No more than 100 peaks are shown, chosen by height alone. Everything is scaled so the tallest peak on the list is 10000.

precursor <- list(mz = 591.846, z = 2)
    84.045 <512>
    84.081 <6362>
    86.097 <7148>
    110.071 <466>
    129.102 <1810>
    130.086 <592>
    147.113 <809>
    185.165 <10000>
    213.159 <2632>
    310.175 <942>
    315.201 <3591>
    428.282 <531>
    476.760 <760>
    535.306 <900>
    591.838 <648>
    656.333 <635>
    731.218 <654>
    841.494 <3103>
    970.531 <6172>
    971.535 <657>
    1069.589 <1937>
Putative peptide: IVEGK[+114.0429]NLPAK [near certain, 99%]
Elemental formula: C52H91N15O16; Theoretical neutral mass: 1181.6768 Da; Share of listed intensity explained: 93%; Cleavages seen: 6 of 9; From protein: Ras GTPase-activating protein 4 (Rasa4, Q6PFQ7); Position in protein: 11-20; Organism: Mus musculus; Neutral mass: 1181.677 Da; Order not shown by the fragments: G4-N6, P8-A9
Fragment annotation: 84.045 immonium E-H2O | 84.081 immonium K-NH3 | 86.097 immonium L/I | 129.102 y1-H2O | 130.086 y1-NH3 | 147.113 y1 | 185.165 a2 | 213.159 b2 | 315.201 y3 | 428.282 y4 | 476.760 y8-H2O(2+) | 535.306 y9(2+) | 841.494 y7 | 970.531 y8 | 971.535 y8 isotope | 1069.589 y9

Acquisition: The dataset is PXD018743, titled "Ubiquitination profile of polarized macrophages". Species sampled: Mus musculus. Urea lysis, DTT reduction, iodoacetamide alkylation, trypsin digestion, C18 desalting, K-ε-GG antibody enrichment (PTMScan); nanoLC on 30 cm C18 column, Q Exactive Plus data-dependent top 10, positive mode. Sample conditions: material: macrophages; treatment: lipopolysaccharide; extract: K-ε-GG ubiquitin remnant peptide enrichment. Proteins were cut into peptides with trypsin. Fragmentation | HCD.